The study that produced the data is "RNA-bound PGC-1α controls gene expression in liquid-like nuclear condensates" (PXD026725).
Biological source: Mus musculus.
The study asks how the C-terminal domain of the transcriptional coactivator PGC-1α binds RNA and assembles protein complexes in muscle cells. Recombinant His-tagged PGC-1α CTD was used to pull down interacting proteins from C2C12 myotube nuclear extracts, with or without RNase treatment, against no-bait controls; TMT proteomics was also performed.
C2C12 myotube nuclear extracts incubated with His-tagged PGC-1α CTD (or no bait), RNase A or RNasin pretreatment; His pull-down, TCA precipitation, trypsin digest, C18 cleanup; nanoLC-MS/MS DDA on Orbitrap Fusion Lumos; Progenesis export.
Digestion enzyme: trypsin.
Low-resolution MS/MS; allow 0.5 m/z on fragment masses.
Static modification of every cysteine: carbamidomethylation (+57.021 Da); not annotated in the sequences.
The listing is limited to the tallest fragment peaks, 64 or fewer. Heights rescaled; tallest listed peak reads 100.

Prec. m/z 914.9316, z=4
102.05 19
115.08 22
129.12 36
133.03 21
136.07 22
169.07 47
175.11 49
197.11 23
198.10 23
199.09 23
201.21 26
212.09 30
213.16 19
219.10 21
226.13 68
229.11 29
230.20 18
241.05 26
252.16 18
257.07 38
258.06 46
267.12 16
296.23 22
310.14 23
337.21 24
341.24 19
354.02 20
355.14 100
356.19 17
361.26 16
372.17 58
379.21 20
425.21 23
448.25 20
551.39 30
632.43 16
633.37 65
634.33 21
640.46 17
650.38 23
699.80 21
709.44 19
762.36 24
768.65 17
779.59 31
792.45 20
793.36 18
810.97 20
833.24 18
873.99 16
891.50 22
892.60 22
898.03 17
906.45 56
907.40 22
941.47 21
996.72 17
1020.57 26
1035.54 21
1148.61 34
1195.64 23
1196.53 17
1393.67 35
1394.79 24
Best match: VEPQEPVVEPATENQESENNCKKEEEPIFTR (prob. 0.90)
Modifications: only the fixed ones; Protein: Protein PRRC2C (Prrc2c, Q3TLH4)
Peak assignments:
102.05 19 ?
115.08 22 b2²⁺
129.12 36 ?
133.03 21 ?
136.07 22 ?
169.07 47 ?
175.11 49 y1
197.11 23 ?
198.10 23 ?
199.09 23 ?
201.21 26 a2
212.09 30 y3²⁺ or b2-NH3
213.16 19 ?
219.10 21 ?
226.13 68 ?
229.11 29 b2
230.20 18 ?
241.05 26 ?
252.16 18 ?
257.07 38 ?
258.06 46 ?
267.12 16 ?
296.23 22 ?
310.14 23 ?
337.21 24 ?
341.24 19 ?
354.02 20 ?
355.14 100 ?
356.19 17 ?
361.26 16 ?
372.17 58 ?
379.21 20 ?
425.21 23 ?
448.25 20 ?
551.39 30 ?
632.43 16 ?
633.37 65 y5
634.33 21 y5 M+1
640.46 17 ?
650.38 23 ?
699.80 21 ?
709.44 19 ?
762.36 24 y6 or b7-NH3
768.65 17 ?
779.59 31 b7
792.45 20 ?
793.36 18 ?
810.97 20 ?
833.24 18 ?
873.99 16 ?
891.50 22 y7
892.60 22 ?
898.03 17 ?
906.45 56 ?
907.40 22 ?
941.47 21 ?
996.72 17 ?
1020.57 26 y8
1035.54 21 ?
1148.61 34 y9
1195.64 23 ?
1196.53 17 ?
1393.67 35 ?
1394.79 24 ?